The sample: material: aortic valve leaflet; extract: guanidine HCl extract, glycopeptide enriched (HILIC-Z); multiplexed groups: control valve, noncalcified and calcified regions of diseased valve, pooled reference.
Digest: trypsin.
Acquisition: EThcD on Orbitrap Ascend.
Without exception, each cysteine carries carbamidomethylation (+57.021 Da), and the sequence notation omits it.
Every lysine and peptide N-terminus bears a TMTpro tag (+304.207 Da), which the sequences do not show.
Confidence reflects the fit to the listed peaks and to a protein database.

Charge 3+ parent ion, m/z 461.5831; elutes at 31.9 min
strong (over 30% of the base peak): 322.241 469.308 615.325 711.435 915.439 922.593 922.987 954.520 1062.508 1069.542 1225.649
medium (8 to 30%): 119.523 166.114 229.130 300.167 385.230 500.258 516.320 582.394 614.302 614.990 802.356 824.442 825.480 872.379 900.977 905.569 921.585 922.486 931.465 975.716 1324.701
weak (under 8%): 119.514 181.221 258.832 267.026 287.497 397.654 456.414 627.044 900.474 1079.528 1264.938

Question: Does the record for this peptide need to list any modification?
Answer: Modifications to report: none.

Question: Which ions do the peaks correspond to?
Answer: 166.114: y2^2, 469.308: c1, 582.394: c2, 711.435: c3, 802.356: z6, 825.480: c4, 915.439: z7, 931.465: y7, 954.520: c5, 1069.542: c6, 1225.649: c7

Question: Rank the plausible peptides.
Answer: FLENEDRR (very high)